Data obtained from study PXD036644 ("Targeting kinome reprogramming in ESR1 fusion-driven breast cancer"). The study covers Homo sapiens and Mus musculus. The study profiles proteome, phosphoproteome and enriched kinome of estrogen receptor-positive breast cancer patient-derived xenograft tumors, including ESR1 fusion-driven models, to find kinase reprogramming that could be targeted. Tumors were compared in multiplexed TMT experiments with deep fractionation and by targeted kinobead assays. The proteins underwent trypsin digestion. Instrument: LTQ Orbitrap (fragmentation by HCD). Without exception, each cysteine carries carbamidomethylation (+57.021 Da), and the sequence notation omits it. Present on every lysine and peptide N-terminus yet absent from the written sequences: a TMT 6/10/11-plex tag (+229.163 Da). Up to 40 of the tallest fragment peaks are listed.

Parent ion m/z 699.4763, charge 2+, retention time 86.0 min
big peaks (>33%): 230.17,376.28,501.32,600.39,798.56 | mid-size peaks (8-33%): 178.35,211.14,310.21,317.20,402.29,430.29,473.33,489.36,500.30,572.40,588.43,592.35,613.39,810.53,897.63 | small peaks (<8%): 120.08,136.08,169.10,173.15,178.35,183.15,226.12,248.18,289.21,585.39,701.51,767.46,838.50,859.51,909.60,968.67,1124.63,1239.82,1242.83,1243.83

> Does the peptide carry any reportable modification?
None to report.

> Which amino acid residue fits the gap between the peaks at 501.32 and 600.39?
The peaks are 99.07 apart, matching valine (V) with residue mass 99.07.

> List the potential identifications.
SIAVPIVLK
Estimated probability: 0.99

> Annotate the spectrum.
- b3, 501.32
- y5, 798.56
- b4, 600.39
- tag ion, 230.17
- y1, 376.28
- b2, 430.29
- b1, 317.20
- y2, 489.36
- y3, 588.43
- a4, 572.40
- a2, 402.29
- a3, 473.33
- int. VPI, 310.21
- y6, 897.63
- b6, 810.53
- int. PI, 211.14
- y7, 968.67
- int. PI-CO, 183.15
- b7, 909.60
- y4, 701.51
- a1, 289.21

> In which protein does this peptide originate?
Paired amphipathic helix protein Sin3a (SIN3A, Q96ST3, Homo sapiens), residues 689 to 697 (other genes whose proteins hold it: 1).

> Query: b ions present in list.
b1, b2, b3, b4, b6 and b7.

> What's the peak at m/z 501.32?
m/z 501.32 represents b3, namely the first 3 residues (SIA), charge 1+.

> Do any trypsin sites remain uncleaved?
The peptide contains none.